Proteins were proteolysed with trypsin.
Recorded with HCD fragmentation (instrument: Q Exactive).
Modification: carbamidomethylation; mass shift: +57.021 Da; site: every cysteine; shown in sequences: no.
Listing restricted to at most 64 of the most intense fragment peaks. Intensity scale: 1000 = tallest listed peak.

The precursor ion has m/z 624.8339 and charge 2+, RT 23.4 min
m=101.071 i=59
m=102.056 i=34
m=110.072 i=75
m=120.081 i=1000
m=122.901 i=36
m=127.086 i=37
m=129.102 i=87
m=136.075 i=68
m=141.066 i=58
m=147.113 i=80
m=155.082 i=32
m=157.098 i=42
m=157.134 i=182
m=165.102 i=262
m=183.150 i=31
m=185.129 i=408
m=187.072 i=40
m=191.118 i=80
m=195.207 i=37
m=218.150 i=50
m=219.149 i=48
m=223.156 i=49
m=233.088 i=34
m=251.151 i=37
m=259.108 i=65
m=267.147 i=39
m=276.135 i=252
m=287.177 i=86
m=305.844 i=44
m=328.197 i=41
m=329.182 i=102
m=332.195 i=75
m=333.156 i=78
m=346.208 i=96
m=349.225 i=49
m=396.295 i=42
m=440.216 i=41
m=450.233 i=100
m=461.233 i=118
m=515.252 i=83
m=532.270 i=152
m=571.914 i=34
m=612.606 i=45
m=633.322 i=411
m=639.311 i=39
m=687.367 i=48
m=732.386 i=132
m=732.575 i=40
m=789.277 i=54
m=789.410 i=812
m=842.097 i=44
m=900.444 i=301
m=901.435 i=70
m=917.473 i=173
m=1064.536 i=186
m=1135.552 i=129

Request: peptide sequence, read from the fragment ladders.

The precursor, m/z 624.8339 with charge state 2+, has neutral mass 1247.653 Da.

With water plus a proton (19.018) as the starting point, the y ladder from the C-terminus reads:
y1 147.113: +128.095 = K
y2 218.150: +71.037 = A
y3 346.208: +128.058 = Q
y4 461.233: +115.025 = D
y5 532.270: +71.037 = A
y6 633.322: +101.052 = T
y7 732.386: +99.064 = V
y8 789.410: +57.024 = G
y9 917.473: +128.063 = Q
y10 1064.536: +147.063 = F
The gap from the last y ion to the whole peptide (MH+) is 184.12, which corresponds to a gap (could be A + L/I, in either order)

b series, read from the N-terminus, starting from a proton (1.007):
b2 185.129: +184.122 = a gap (could be A + L/I, in either order)
b3 332.195: +147.066 = F

These singly charged ions give only part of the sequence: {184.122}FQGVTADQAK.

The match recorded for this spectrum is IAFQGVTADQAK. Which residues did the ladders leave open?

- IA: calculated 184.121, observed 184.122
The whole peptide comes to 1247.651 Da, against 1247.653 measured.

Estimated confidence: 99%
Fragment annotation:
147.113: y1
218.150: y2
346.208: y3
461.233: y4
532.270: y5
633.322: y6
732.386: y7
789.410: y8
917.473: y9
1064.536: y10
1135.552: y11
185.129: b2
332.195: b3
129.102: y1-H2O
328.197: y3-H2O
329.182: y3-NH3
515.252: y5-NH3
900.444: y9-NH3
450.233: y9-H2O²⁺
157.134: a2
157.098: int(GV)
187.072: int(AD)
276.135: int(FQ)
333.156: int(FQG)
101.071: imm(Q)
120.081: imm(F)